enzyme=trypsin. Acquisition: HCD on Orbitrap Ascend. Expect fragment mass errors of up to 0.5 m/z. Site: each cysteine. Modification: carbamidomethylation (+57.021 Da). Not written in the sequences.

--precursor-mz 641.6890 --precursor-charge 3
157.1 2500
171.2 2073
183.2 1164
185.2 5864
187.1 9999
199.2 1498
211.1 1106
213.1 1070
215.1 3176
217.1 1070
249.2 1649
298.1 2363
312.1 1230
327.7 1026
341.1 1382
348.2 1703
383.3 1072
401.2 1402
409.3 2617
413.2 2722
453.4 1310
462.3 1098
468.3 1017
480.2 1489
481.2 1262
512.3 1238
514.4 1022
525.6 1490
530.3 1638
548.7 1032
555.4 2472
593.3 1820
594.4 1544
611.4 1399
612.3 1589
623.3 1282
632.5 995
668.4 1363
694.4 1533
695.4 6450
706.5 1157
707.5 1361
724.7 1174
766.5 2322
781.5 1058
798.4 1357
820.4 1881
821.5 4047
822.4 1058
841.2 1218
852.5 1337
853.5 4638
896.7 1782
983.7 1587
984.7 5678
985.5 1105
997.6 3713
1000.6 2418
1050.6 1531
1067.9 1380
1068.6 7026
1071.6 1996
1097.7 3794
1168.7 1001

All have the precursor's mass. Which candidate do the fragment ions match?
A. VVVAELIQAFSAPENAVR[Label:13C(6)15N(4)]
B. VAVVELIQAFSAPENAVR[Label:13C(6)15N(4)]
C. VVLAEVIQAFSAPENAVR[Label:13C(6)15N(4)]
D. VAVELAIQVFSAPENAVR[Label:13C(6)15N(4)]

The answer is C, VVLAEVIQAFSAPENAVR[Label:13C(6)15N(4)]. Matched b and y ions: 13 for A, 12 for B, 15 for C and 10 for D.

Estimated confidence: 99%
Matched peaks: y6 at 695.4, y1 at 185.2, y8 at 853.5, y9 at 1000.6, y7 at 766.5, a2 at 171.2, y10 at 1071.6, b16^2 at 820.4, y6^2 at 348.2, b2 at 199.2, b6 at 611.4, b8 at 852.5, b9-H2O^2 at 453.4, b5 at 512.3, b7-H2O or y13^2 at 706.5, b9^2 at 462.3, b4 at 383.3